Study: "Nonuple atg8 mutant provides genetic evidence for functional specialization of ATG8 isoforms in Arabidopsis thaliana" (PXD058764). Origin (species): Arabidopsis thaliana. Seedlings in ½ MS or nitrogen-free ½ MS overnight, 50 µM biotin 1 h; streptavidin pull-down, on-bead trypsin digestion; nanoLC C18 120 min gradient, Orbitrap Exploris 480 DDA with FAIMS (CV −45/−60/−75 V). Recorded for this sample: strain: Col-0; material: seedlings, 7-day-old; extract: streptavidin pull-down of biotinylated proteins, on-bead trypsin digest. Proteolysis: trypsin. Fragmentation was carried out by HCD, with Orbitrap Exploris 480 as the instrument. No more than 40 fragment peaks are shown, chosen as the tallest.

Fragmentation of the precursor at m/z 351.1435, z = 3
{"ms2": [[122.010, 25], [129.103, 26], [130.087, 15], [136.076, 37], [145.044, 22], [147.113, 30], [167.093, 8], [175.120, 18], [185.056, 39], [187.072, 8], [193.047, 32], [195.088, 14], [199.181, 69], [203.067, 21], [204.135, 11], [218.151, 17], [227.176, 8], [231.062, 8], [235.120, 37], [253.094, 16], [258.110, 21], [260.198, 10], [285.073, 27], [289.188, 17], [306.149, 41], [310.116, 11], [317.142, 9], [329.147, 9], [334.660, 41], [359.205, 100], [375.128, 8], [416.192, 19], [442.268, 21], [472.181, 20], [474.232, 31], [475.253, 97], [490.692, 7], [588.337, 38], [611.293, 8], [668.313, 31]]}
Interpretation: AC[+45.9877]YGHDPSR (confidence 0.90)
Formula: C42H62N14O14S2; Monoisotopic mass: 1050.4011 Da; Bonds covered: 7 of 8; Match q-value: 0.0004; Neutral mass: 1050.409 Da; Termini: one end was not made by the enzyme; Order not shown by the fragments: P7-S8
Marked peaks: Y immonium (136.076); y1 (175.120); a2 (193.047); y5(2+) (306.149); int(GHD) (310.116); y6(2+) (334.660); y3 (359.205); y7(2+) (416.192); y4 (474.232); y8(2+) (490.692); y5 (611.293); y6 (668.313)